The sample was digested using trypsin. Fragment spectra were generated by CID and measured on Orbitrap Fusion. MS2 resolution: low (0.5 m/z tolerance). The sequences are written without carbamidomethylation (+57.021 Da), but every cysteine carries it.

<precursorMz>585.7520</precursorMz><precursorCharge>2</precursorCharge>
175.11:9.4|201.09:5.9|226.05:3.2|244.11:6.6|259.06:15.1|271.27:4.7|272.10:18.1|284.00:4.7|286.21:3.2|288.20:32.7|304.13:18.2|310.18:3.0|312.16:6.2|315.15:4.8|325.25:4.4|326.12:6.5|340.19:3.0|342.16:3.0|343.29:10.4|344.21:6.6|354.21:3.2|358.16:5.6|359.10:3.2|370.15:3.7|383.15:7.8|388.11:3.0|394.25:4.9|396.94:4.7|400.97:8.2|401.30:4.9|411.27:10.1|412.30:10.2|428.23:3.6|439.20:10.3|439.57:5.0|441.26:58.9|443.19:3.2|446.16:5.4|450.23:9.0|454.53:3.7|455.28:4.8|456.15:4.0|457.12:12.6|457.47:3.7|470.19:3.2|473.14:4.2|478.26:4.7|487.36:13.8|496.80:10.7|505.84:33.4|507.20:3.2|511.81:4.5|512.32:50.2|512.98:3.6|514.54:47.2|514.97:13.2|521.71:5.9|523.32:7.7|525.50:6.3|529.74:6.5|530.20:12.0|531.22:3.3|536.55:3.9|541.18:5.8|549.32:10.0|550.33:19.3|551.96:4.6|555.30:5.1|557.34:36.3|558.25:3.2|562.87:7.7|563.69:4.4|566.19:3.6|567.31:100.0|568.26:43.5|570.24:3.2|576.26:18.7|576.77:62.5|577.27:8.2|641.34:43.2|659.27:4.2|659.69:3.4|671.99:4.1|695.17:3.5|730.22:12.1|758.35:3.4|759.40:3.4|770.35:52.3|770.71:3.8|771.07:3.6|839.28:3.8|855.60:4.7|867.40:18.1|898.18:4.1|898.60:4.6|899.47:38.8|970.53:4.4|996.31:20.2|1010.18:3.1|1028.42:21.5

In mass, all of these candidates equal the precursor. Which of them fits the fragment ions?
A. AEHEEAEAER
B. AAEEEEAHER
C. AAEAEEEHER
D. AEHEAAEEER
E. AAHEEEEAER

B = AAEEEEAHER.

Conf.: high
Peak identities: {"y1": 175.11, "a3": 244.11, "b3": 272.10, "y2": 304.13, "b4-18": 383.15, "b4": 401.30, "y3": 441.26, "y7^2+": 450.23, "y4": 512.32, "y8^2+": 514.54, "b5": 530.20, "b5 iso1": 531.22, "y9^2+": 550.33, "prec-18^2+": 576.77, "y5": 641.34, "b6": 659.27, "b7": 730.22, "y6": 770.35, "b8": 867.40, "y7": 899.47, "b9": 996.31, "y8": 1028.42}